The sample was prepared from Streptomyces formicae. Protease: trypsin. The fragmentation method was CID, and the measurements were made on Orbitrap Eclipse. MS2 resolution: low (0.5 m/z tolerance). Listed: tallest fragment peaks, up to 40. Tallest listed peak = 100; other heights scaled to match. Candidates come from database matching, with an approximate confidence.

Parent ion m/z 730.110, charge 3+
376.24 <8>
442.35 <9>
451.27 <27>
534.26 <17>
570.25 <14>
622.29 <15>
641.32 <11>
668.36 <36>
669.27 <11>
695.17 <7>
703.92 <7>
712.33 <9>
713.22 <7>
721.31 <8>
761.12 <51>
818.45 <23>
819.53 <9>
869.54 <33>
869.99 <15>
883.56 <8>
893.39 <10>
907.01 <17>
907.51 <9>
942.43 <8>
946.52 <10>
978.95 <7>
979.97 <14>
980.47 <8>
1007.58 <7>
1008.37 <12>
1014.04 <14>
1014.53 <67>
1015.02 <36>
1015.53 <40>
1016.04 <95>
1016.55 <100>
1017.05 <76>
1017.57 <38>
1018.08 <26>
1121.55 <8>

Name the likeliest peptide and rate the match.
[+304.2071]-AYEPQVEALK[+304.2071]K[+304.2071] (prob. 0.99)

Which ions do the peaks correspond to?
376.24: b1+, 442.35: y2++, 451.27: y1+, 534.26: y4++, 668.36: b3+, 669.27: b3+ iso1, 712.33: y7++, 761.12: y8++, 869.54: b10++, 883.56: y2+, 893.39: b5+, 907.01: y10++, 1121.55: b7+

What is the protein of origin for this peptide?
RNA helicase (KY5_5274c, A0A291QFB0), residues 92 to 102 (shared; other genes: 1).

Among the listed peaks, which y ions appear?
y1, y2, y4, y7, y8 and y10.

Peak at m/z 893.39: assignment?
The ion at m/z 893.39 is b5+, corresponding to the first 5 residues (AYEPQ), charge 1+.

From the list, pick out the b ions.
b1, b3, b5, b7 and b10.